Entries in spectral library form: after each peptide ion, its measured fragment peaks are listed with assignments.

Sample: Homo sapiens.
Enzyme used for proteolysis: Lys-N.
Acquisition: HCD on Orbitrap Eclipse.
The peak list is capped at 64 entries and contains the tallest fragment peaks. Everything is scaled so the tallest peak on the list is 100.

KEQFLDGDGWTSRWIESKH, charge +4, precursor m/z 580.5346
120.080;20 <immonium F>
129.102;34
130.065;18
132.081;5
145.061;3 <internal DG-CO>
156.077;100 <y(1)>
159.091;32 <immonium W>
173.056;6 <internal DG>
216.112;3 <internal GW-CO>
216.136;5 <internal SK>
229.035;10
229.118;5 <internal LD>
231.124;3
231.150;4
233.166;5
237.136;3
240.134;8 <b(2)-H2O>
244.106;3 <internal GW>
258.145;4 <b(2)>
284.174;3 <y(2)>
288.080;3 <internal DGD>
368.191;5 <b(3)-H2O>
370.149;3
371.203;5 <y(3)>
386.202;12 <b(3)>
500.251;5 <y(4)>
505.281;4
515.256;7 <b(4)-H2O>
516.245;7 <b(4)-NH3>
521.774;10 <y(8)++>
533.270;41 <b(4)>
554.793;3
563.290;4 <y(9)-H2O++>
565.769;4
569.818;3
572.298;46 <y(9)++>
618.368;4
646.354;15 <b(5)>
665.341;14 <y(10)++>
693.849;21 <y(11)++>
751.363;5 <y(12)++>
761.387;10 <b(6)>
771.384;3
773.398;6
779.873;8 <y(13)++>
818.403;5 <b(7)>
819.391;4
828.385;3 <y(14)-H2O++>
828.880;6 <y(14)-NH3++>
837.379;17 <y(14)++>
887.462;6
915.420;4 <b(8)-H2O>
933.441;5 <b(8)>
972.445;3 <b(9)-H2O>
988.518;24
990.471;7
991.460;3
1103.521;4
1174.588;5
1231.620;11
1275.582;3
1403.668;5
1518.721;8
1519.685;5
Conf.: 0.99

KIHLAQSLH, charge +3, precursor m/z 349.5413
127.086;11
129.102;18
156.076;100 <y(1)>
178.964;10
181.612;10 <b(3)-NH3++>
223.155;8
229.011;12
229.038;23
251.150;32 <y(2)-H2O>
257.178;11
269.161;13 <y(2)>
271.946;9
279.145;15
329.181;11 <internal QSL>
356.192;17 <y(3)>
362.219;36 <b(3)-NH3>
379.247;23 <b(3)>
403.218;12 <y(7)++>
459.764;11 <y(8)++>
467.224;24 <y(4)-NH3>
555.287;21 <y(5)>
668.370;16 <y(6)>
1002.144;10
Conf.: 0.99

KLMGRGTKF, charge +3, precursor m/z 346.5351
120.081;100 <immonium F>
129.102;70
155.280;15
166.086;43 <y(1)>
169.133;16
197.165;13
217.137;19
229.019;27
270.894;12
340.861;35 <precursor-NH3+++>
398.708;23 <y(7)++>
446.738;15 <y(8)-NH3++>
455.752;16
500.294;25
563.335;16
631.334;27
649.354;24
665.370;33 <y(6)>
744.420;32 <b(7)>
796.418;34 <y(7)>
Conf.: 0.99

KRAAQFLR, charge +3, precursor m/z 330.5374
120.081;51 <immonium F>
120.594;14
129.102;11
134.592;14 <b(2)-NH3++>
154.946;5
156.113;26
156.944;15
158.092;7 <y(1)-NH3>
170.111;16 <b(3)-NH3++>
175.119;63 <y(1)>
178.624;6 <b(3)++>
185.103;6
191.631;47
200.144;8
205.629;11 <b(4)-NH3++>
214.143;24 <b(4)++>
222.657;8
229.039;10
231.113;6
233.165;10
247.146;6
255.661;37
257.182;6
268.177;32 <b(2)-NH3>
268.942;7
269.657;17 <b(5)-NH3++>
269.941;6
270.937;22
271.177;10 <y(2)-NH3>
273.164;7
288.203;74 <y(2)>
311.219;7
319.187;71
319.232;6
320.681;10
321.703;52
324.862;22 <precursor-NH3+++>
327.177;7
337.707;7
339.213;17 <b(3)-NH3>
382.256;16
396.238;8
410.251;32 <b(4)-NH3>
414.226;6
417.248;6
418.249;12 <y(3)-NH3>
422.742;66 <y(7)-NH3++>
427.281;22 <b(4)>
430.770;7
431.255;26 <y(7)++>
435.194;6
435.270;100 <y(3)>
444.305;7
445.250;8
467.273;12
510.315;8
530.327;22
531.332;81
538.307;23 <b(5)-NH3>
546.304;67 <y(4)-NH3>
563.328;17 <y(4)>
617.339;6 <y(5)-NH3>
668.348;7
688.389;5
Conf.: 0.99